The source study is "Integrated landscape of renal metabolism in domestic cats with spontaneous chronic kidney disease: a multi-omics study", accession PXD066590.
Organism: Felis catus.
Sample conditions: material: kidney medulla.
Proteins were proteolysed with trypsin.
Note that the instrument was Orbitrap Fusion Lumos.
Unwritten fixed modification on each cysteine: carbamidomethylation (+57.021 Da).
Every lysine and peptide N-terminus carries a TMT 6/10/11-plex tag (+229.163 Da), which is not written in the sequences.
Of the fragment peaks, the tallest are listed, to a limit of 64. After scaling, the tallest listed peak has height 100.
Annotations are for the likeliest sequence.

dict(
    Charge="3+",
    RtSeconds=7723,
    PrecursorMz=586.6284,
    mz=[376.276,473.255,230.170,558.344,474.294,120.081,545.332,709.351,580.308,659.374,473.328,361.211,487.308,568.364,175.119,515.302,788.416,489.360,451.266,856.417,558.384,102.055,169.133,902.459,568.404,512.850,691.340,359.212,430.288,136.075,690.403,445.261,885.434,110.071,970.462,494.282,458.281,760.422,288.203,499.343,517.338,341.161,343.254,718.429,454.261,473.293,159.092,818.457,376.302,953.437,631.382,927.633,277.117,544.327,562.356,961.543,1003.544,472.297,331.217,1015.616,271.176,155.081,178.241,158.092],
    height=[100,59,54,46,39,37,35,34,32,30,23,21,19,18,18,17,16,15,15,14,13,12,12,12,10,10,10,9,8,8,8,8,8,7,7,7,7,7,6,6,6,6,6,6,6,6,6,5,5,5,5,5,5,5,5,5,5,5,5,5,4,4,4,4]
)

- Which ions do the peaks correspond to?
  {"immonium E": 102.055, "immonium F": 120.081, "immonium Y": 136.075, "y1-NH3": 158.092, "y1": 175.119, "cleaved tag": 230.170, "y2-NH3": 271.176, "y2": 288.203, "b1": 361.211, "y3": 451.266, "b2": 474.294, "a3": 517.338, "b3": 545.332, "y4": 580.308, "a4": 631.382, "b4": 659.374, "y5-H2O": 691.340, "y5": 709.351, "a5": 760.422, "b5": 788.416, "y6": 856.417, "b6-NH3": 885.434, "b6": 902.459, "y7-NH3": 953.437, "y7": 970.462}

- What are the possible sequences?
  * MLANENFEEYLR (99%)

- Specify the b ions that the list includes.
  b1, b2, b3, b4, b5 and b6.

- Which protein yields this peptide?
  Cytosolic fatty-acid binding proteins domain-containing protein (RBP1, A0ABI7XRT8), residues 11 to 22.